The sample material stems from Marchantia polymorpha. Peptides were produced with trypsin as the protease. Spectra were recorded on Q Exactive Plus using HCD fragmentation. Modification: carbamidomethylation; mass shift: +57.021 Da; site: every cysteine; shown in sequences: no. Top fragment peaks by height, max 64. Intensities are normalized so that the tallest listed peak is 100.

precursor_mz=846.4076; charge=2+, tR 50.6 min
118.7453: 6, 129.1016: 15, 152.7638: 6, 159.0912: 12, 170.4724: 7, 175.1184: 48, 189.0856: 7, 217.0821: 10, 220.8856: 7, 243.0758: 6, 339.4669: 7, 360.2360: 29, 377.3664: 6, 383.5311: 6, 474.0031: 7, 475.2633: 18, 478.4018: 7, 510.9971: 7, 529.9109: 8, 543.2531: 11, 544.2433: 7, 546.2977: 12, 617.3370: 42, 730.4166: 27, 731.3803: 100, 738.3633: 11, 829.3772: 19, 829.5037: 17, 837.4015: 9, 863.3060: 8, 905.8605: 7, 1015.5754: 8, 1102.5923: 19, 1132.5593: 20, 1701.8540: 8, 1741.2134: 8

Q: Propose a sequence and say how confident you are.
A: SESGNDSWVIAAN(deam)GRK (probable, 90%)

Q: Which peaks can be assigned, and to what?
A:
y3: 360.2360
y4: 475.2633
y5: 546.2977
y6: 617.3370
y7: 730.4166
y8: 829.5037
y9: 1015.5754
y10: 1102.5923
y14++: 738.3633
b2: 217.0821
b8: 863.3060
y1-H2O: 129.1016
a2: 189.0856
prec-H2O++: 837.4015
imm. W: 159.0912

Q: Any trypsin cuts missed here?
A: 1, after R15.

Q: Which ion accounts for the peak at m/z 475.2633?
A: The ion y4 gives the peak at m/z 475.2633; it corresponds to the last 4 residues (NGRK), charge 1+.